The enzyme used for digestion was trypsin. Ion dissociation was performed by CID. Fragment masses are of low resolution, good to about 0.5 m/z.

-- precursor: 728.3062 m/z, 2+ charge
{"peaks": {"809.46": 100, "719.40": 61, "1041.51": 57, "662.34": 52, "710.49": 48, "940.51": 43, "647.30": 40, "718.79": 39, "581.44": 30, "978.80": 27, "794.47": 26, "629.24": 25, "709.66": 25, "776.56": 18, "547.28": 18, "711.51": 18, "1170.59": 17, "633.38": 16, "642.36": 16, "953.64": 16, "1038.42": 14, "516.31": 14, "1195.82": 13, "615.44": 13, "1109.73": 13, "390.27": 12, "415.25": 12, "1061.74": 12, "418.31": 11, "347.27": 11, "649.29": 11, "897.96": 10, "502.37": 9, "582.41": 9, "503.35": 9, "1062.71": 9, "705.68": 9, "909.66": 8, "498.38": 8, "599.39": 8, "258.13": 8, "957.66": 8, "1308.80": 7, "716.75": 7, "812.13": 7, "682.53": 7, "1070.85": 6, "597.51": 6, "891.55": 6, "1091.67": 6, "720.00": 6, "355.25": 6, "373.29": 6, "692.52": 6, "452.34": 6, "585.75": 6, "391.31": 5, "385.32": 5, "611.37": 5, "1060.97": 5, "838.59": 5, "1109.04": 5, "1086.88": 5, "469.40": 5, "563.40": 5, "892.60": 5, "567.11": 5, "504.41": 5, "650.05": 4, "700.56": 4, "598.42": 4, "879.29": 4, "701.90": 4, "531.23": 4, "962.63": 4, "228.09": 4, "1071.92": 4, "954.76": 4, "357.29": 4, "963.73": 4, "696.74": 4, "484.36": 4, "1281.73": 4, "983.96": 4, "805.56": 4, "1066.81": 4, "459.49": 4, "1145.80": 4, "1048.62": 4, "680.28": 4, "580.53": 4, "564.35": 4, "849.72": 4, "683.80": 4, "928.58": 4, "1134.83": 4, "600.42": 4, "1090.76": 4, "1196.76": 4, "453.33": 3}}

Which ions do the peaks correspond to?
347.27 (y3); 418.31 (y4); 547.28 (y5); 662.34 (y6); 809.46 (y7); 940.51 (y8); 1041.51 (y9); 1170.59 (y10); 642.36 (y11^2); 415.25 (b4); 516.31 (b5); 647.30 (b6); 794.47 (b7); 1038.42 (b9); 633.38 (y11-H2O^2); 498.38 (b5-H2O); 629.24 (b6-H2O); 258.13 (a3); 719.40 (prec-H2O^2)

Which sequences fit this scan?
GDIETMFDEAGDR
Confidence: firm, 99%

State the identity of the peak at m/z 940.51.
m/z 940.51 is y8: the last 8 residues (MFDEAGDR), charge 1+.

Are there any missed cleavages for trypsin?
There are none.